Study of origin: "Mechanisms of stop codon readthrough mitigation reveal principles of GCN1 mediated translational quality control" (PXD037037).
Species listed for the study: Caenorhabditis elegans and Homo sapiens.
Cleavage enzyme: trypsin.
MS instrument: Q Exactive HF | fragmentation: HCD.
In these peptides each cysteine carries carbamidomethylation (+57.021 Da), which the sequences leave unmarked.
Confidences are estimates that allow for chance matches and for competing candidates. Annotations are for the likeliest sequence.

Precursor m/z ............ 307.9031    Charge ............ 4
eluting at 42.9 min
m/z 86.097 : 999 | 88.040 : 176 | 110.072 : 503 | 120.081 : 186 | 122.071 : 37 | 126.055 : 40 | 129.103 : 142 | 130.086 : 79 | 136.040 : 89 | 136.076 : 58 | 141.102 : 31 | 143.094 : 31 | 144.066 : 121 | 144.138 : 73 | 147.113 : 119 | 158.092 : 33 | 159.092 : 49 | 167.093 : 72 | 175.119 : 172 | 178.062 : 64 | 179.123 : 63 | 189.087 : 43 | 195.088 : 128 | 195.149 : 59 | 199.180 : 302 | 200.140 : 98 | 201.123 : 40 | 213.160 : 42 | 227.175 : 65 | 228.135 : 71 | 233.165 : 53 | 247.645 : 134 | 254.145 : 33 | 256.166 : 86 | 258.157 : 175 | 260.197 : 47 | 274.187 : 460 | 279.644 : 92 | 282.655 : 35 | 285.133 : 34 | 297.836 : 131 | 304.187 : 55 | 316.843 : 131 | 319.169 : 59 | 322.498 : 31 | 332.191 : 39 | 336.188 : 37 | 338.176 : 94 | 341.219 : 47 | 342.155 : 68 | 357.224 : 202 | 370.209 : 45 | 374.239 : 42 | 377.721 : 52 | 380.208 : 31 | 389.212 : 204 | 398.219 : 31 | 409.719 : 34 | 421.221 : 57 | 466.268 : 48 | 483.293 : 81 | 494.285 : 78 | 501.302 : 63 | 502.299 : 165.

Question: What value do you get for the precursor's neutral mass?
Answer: 1227.583 Da, i.e. (m/z − 1.00728) × 4.

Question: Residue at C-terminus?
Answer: Residue: arginine (R).

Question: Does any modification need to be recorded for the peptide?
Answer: Yes. On the peptide: oxidation on M9.

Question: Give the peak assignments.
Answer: 86.097 -> Imm-L/I; 88.040 -> a1; 110.072 -> Imm-H; 120.081 -> Imm-F; 158.092 -> y1-NH3; 175.119 -> y1; 189.087 -> a2; 247.645 -> y4-CH4SO²⁺; 258.157 -> y2-CH4SO; 279.644 -> y4²⁺; 304.187 -> y5-CH4SO²⁺; 319.169 -> y7³⁺; 336.188 -> y5²⁺; 338.176 -> y8³⁺; 342.155 -> internal GHF; 357.224 -> y3-CH4SO; 377.721 -> y6-CH4SO²⁺; 398.219 -> internal HFL; 409.719 -> y6²⁺; 421.221 -> y3; 494.285 -> y4-CH4SO

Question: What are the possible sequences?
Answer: DTGHFLHVM[Oxidation]R (confidence 98%)